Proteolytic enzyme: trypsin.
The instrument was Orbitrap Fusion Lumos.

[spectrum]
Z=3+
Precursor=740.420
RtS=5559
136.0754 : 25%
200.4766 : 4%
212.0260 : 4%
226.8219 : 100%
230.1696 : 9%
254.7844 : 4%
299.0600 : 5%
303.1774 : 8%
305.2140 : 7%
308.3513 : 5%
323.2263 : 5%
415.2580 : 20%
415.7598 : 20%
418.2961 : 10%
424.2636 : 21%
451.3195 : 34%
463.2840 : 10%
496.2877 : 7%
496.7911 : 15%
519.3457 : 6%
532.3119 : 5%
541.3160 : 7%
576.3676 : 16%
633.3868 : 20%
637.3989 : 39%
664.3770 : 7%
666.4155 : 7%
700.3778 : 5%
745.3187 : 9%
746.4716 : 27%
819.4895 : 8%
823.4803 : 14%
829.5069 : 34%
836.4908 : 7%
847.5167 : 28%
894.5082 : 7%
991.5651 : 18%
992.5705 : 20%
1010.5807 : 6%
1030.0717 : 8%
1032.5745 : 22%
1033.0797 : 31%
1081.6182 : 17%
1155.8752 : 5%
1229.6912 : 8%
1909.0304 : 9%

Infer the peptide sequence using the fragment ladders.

Precursor m/z 740.420, charge 3+, neutral mass 2218.238 Da.

y series | from C-terminus | start H2O + H+ (19.018):
y1 451.3195: +432.3017 = K(+304.21)
y2 637.3989: +186.0794 = W
y3 823.4803: +186.0814 = W
y4 894.5082: +71.0279 = A
y5 991.5651: +97.0569 = P
Taking the last y ion from MH+ leaves 1227.68 = an unread stretch

b ladder as read from the N-terminus, with a proton (1.007) as the base:
b2 463.2840: +462.2767 = a gap that could be A + S, or G + T, after taking off the terminal +304.21
b3 576.3676: +113.0836 = L/I
b4 633.3868: +57.0192 = G
b5 746.4716: +113.0848 = L/I
b6 847.5167: +101.0451 = T
b7 1010.5807: +163.0640 = Y
b8 1081.6182: +71.0375 = A

Joining the ladders at b 1081.6182 and y 991.5651: 147.07 = F

The steps fix [gap 462.2767]LGLTYAFPAWWK(+304.21), where a mass stands for residues that they leave open. L stands for leucine or isoleucine, which have the same mass.

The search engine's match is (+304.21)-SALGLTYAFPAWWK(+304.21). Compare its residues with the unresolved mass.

Gap 462.2767 -> (+304.21)-SA (462.276)
Total: 2218.244 Da calculated, 2218.238 Da from the precursor.

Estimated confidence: very high
Annotated peaks: 451.3195 [y1], 637.3989 [y2], 823.4803 [y3], 894.5082 [y4], 991.5651 [y5], 496.2877 [y5²⁺], 463.2840 [b2], 576.3676 [b3], 633.3868 [b4], 746.4716 [b5], 847.5167 [b6], 1010.5807 [b7], 1081.6182 [b8], 829.5069 [b6-H2O], 992.5705 [b7-H2O], 136.0754 [immonium Y], 305.2140 [intact tag]